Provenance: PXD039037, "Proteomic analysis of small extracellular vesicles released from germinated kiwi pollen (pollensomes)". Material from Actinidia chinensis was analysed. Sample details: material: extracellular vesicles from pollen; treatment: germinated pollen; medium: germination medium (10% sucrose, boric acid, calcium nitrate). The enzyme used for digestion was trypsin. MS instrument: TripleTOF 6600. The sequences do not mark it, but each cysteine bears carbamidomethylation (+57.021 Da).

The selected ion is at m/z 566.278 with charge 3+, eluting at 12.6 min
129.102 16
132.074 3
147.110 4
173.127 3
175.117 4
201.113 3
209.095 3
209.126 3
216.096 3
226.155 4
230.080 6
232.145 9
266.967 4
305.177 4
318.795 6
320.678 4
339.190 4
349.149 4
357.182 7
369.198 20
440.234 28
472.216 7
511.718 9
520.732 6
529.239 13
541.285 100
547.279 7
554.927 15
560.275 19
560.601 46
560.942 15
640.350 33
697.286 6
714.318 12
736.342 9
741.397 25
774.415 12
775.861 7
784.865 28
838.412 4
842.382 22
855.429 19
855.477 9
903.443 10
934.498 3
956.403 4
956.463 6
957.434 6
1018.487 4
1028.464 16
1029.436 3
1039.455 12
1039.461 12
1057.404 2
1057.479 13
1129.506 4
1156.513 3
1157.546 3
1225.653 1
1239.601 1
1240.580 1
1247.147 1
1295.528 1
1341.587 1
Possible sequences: {"KPMDNQQNTVTAHGR": "99%"}
Mods: none
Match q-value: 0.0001
Precursor neutral mass: 1695.812 Da
Residues whose order the peaks leave open: M3-D4, N5-Q6
Labelled peaks: 175.117 = y1, 209.126 = b2-NH3, 216.096 = internal NT, 226.155 = b2, 232.145 = y2, 320.678 = y6++, 339.190 = b3-H2O, 349.149 = b6-NH3++, 369.198 = y3, 440.234 = y4, 472.216 = b4, 520.732 = b9-NH3++, 529.239 = b9++, 541.285 = y5, 547.279 = y10-H2O++, 560.275 = precursor-H2O+++, 560.601 = precursor-NH3+++, 640.350 = y6, 697.286 = b6-NH3, 714.318 = b6, 736.342 = y13++, 741.397 = y7, 775.861 = y14-H2O++, 784.865 = y14++, 838.412 = y8-NH3, 842.382 = b7, 855.429 = y8, 1039.461 = b9-H2O, 1057.479 = b9, 1240.580 = b11-NH3